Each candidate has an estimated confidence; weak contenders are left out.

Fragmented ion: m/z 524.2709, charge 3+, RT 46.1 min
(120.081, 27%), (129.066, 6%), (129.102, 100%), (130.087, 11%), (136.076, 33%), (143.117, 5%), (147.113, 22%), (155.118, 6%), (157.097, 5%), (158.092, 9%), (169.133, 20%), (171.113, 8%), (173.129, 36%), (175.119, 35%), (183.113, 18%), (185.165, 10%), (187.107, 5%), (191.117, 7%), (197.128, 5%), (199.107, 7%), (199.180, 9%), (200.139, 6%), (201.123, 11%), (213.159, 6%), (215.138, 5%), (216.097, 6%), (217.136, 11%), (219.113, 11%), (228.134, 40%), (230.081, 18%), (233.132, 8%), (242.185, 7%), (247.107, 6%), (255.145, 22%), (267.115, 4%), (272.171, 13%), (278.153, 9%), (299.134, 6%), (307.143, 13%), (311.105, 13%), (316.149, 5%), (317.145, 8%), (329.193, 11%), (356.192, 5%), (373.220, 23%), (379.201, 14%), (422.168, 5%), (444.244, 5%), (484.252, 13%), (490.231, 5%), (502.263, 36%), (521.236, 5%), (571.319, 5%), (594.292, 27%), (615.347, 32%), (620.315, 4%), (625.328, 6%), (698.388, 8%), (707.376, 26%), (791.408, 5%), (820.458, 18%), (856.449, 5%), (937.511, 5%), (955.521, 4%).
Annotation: 136.076 Y immonium; 158.092 y1-NH3; 175.119 y1; 242.185 b2; 255.145 y2-NH3; 272.171 y2; 356.192 y3-NH3; 373.220 y3; 484.252 y4-H2O; 502.263 y4; 615.347 y5; 698.388 y6-CH4SO; 791.408 b7-H2O; 856.449 y8-CH4SO; 955.521 y9-CH4SO
Peptide: LKYM[Oxidation]VGTM[Oxidation]IETPR (confident)
Elemental formula: C68H115N17O21S2
Share of listed intensity explained: 29%
Bonds covered: 6 of 12
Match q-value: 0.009
Source protein: Pyruvate, phosphate dikinase (ppdK, Q73MK7)
Protein positions: 755-767
Species: Treponema denticola
Order not fixed by the main ion series: L1-K2, Y3-M8

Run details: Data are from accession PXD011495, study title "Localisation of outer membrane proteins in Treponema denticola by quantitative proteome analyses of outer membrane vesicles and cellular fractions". Organism: Treponema denticola ATCC 35405. Conditions of this sample: strain: ATCC 35405. The digestion used trypsin. Which instrument? Q Exactive.